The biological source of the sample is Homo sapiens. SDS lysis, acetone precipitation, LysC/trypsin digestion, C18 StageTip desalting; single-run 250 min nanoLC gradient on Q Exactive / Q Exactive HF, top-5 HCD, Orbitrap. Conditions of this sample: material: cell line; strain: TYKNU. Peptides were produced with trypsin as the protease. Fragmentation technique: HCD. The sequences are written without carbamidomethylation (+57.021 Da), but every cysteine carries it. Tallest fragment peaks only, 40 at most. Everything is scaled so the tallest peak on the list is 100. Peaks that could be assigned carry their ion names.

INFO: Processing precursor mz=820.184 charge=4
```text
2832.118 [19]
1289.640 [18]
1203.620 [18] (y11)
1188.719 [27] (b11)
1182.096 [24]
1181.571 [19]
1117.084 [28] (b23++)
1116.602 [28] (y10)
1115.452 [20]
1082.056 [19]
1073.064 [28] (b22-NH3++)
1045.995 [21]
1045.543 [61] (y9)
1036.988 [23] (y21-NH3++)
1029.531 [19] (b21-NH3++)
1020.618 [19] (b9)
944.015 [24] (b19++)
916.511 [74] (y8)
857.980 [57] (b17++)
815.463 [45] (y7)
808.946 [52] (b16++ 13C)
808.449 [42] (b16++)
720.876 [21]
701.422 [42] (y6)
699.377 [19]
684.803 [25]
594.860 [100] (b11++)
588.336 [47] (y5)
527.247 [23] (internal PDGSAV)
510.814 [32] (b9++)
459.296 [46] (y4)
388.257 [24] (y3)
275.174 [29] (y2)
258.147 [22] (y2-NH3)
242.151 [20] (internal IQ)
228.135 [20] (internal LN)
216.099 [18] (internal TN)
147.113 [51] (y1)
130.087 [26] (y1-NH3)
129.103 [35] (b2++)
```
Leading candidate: KKPTPIQLNPAPDGSAVN(+0.98)GTSSAETNLEALQK 99%
PTMs: deamidation on N18; Chemical formula: C140H233N39O51; Share of listed intensity explained: 84%; Backbone bonds with an ion: 17 of 31; Protein match: Dual specificity mitogen-activated protein kinase kinase 1 (MAP2K1, Q02750); Location: 4-35; Residues the ladder does not order: P3-N9, P10-A11, P12-A16, N18-G19, T20-S21